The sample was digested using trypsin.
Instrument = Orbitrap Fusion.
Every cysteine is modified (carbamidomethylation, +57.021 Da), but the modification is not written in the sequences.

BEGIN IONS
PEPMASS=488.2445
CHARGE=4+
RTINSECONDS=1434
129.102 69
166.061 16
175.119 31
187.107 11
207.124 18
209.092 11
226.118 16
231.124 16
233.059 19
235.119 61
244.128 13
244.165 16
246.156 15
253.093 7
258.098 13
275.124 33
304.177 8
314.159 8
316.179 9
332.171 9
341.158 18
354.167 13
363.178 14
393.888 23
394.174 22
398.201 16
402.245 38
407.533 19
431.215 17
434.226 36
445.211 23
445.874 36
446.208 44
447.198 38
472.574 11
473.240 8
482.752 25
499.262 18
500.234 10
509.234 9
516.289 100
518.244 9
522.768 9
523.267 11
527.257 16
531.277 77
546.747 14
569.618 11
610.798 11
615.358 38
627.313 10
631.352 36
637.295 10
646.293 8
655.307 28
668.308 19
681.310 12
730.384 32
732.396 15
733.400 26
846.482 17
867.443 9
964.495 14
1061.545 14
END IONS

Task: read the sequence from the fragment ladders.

Neutral mass 1948.949 Da (precursor m/z 488.2445, 4+).

y ladder, read from the C-terminal end, beginning with water plus a proton (19.018):
y1 175.119: +156.101 = R
y2 246.156: +71.037 = A
y? 402.245: +156.089 = perhaps R, or G + V (order unknown)
y? 516.289: +114.044 = N
y? 615.358: +99.069 = V
y? 730.384: +115.026 = D
y? 867.443: +137.059 = H
y? 964.495: +97.052 = P
y? 1061.545: +97.050 = P
How far from the last y ion to MH+? 888.41 = an unassigned stretch

b series, N-terminal residue first, counted from a proton (1.007):
b2 244.128: +243.121 = perhaps D + K, or G + W, or R + S (order unknown)
b4 518.244: +274.116 = tentatively H + H
b5 655.307: +137.063 = H

The complement of y 1061.545 lies 234.11 from b 655.307: perhaps A + Y, or F + S, or H + P (order unknown)

Partial sequence: [243.121][274.116]H[234.11]PPHDVN[156.089]AR.

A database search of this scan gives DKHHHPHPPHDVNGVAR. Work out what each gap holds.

DK accounts for the 243.121 gap (calc. 243.122).
HH accounts for the 274.116 gap (calc. 274.118).
PH accounts for the 234.11 gap (calc. 234.112).
GV accounts for the 156.089 gap (calc. 156.090).
Peptide mass: 1948.952 Da (calculated).

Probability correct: 0.99
Identified fragments:
175.119  y1
246.156  y2
402.245  y4
516.289  y5
615.358  y6
730.384  y7
867.443  y8
434.226  y8^2+
964.495  y9
482.752  y9^2+
1061.545  y10
531.277  y10^2+
569.618  y15^3+
244.128  b2
518.244  b4
655.307  b5
445.211  b7^2+
610.798  b10^2+
407.533  b10^3+
668.308  b11^2+
445.874  b11^3+
499.262  y5-NH3
522.768  y10-NH3^2+
226.118  b2-H2O
363.178  b3-H2O
500.234  b4-H2O
637.295  b5-H2O
627.313  a5
207.124  int(HP-CO)
235.119  int(HP)
253.093  int(HD)
275.124  int(HH)
332.171  int(PHP)
447.198  int(PPHD)
509.234  int(HHHP)
681.310  int(PHPPHD)
446.208  b11^3+ isotope
523.267  y10-NH3^2+ isotope